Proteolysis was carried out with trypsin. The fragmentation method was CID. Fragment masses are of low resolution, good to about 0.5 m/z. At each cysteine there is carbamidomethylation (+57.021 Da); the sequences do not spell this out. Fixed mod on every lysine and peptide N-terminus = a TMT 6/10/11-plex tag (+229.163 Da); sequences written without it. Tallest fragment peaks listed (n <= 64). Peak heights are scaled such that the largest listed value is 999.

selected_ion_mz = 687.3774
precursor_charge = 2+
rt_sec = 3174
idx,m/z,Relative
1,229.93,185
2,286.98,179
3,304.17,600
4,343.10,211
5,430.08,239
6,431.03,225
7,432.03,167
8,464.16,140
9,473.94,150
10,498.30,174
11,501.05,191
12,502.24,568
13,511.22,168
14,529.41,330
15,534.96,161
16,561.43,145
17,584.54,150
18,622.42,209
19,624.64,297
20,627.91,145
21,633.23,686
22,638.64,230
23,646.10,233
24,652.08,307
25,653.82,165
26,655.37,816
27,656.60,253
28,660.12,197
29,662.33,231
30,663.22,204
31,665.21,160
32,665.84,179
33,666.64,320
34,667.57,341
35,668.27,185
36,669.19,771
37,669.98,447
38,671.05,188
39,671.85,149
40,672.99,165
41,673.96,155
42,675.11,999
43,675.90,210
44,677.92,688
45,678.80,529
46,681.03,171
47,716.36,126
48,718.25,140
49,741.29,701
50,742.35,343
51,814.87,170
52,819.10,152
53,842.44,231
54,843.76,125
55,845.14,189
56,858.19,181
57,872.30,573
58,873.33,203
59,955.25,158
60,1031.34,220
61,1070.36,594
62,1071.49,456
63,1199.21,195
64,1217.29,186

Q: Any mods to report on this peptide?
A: No modification to report.

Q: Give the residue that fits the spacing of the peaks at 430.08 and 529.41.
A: With a residue mass of 99.07, valine (V) matches the gap of 99.33.

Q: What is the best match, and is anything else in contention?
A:
1) LSVPDTIDER (confident)

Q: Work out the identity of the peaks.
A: 304.17 y2, 633.23 y5, 845.14 y7, 1031.34 y9, 343.10 b1, 430.08 b2, 529.41 b3, 741.29 b5, 842.44 b6, 1070.36 b8, 286.98 y2-NH3, 511.22 b3-H2O, 677.92 precursor-H2O²⁺, 742.35 b5+i, 1071.49 b8+i

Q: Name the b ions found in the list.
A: b1, b2, b3, b5, b6 and b8.